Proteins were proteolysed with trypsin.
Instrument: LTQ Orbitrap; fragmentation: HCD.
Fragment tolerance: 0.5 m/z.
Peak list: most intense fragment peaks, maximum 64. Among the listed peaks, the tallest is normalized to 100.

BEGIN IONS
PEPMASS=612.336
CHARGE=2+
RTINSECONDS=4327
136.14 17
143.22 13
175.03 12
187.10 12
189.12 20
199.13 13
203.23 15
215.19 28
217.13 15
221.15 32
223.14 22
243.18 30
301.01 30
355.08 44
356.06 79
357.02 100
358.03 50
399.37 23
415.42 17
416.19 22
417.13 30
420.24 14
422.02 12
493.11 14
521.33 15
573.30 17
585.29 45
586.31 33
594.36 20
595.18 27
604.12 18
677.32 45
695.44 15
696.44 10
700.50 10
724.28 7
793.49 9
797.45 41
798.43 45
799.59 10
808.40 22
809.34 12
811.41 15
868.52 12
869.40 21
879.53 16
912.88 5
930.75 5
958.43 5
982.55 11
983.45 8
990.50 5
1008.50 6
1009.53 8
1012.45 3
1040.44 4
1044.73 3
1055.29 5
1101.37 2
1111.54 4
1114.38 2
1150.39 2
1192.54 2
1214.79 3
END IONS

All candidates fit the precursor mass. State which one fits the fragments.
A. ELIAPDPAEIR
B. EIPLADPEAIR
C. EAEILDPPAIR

Option A. Ion matches (b and y): 9 for A, 4 for B and 1 for C.

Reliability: 98%
Labelled peaks: {"175.03": "y1", "215.19": "a2", "243.18": "b2", "356.06": "b3", "417.13": "y3", "585.29": "y5", "604.12": "prec-NH3 2+", "700.50": "y6", "797.45": "y7", "868.52": "y8"}